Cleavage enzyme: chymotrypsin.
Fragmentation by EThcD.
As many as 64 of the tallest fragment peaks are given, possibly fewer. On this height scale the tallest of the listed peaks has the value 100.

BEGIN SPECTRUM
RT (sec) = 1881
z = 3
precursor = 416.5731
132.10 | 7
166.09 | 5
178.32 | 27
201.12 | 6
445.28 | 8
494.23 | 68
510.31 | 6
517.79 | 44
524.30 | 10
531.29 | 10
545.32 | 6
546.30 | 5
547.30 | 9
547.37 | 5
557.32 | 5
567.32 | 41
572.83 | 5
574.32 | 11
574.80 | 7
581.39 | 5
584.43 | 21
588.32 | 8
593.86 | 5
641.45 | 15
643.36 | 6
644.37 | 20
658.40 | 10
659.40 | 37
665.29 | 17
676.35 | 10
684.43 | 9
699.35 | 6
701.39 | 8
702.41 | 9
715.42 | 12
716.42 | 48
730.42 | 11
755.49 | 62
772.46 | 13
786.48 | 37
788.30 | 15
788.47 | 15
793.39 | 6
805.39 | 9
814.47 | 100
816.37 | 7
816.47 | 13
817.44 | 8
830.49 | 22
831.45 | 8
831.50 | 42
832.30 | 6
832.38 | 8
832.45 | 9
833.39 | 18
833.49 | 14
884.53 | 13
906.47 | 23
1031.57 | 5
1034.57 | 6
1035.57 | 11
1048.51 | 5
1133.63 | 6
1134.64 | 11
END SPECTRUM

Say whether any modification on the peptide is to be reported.
Yes. Mods: oxidation on M3.

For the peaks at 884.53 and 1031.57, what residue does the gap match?
The peaks are 147.04 apart, matching methionine (M) with oxidation with residue mass 147.04.

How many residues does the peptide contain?
The peptide is 11 residues long.

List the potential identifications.
SLM[+15.9949]ENGKIKVL
Probability correct: 0.99

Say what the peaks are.
y1 (132.10) | b2 (201.12) | c4 (494.23) | c9²⁺ (517.79) | y9²⁺ (524.30) | c10²⁺ (567.32) | z10²⁺ (572.83) | z5 (584.43) | z6 (641.45) | c6 (665.29) | z7 (755.49) | c7 (793.39) | z8 (884.53) | c8 (906.47) | z9 (1031.57) | c9 (1034.57) | c10 (1133.63)